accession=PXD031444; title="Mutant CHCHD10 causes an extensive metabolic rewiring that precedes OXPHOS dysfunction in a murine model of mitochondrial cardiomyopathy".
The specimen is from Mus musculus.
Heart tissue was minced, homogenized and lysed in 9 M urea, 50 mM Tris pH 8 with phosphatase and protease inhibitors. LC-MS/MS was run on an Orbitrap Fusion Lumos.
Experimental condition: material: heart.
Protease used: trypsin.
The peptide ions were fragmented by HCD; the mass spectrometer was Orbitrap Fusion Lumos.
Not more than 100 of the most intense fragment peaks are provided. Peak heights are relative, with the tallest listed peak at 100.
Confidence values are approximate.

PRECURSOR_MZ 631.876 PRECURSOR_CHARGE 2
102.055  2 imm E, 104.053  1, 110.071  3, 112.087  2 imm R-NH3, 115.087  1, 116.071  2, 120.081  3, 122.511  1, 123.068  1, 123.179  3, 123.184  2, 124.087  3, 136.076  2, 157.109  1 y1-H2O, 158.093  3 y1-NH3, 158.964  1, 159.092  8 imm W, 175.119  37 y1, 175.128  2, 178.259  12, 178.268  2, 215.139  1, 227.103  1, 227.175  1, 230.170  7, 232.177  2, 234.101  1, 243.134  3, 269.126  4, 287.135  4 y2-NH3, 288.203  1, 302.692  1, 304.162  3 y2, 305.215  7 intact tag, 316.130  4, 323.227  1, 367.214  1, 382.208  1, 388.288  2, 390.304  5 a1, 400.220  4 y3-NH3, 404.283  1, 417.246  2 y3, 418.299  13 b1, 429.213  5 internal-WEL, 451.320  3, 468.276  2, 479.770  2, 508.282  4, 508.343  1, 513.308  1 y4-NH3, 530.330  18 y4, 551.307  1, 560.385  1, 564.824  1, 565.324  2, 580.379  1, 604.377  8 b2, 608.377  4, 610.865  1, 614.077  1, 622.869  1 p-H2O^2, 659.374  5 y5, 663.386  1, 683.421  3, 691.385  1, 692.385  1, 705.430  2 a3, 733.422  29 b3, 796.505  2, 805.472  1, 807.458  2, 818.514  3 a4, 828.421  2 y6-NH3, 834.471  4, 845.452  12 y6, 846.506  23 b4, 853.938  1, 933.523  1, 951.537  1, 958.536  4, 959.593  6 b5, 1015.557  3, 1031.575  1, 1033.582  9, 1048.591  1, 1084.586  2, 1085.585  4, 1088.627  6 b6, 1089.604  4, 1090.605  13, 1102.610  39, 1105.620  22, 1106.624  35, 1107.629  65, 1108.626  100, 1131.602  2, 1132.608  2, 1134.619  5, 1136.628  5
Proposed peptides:
#1 [TMTpro]-LWELLER (99%)
Elemental formula: C53[13C]7H96N12[15N]2O15
Share of listed intensity explained: 33%
Taxon: Mus musculus
Precursor neutral mass: 1261.737 Da
Residues the ladder does not order: none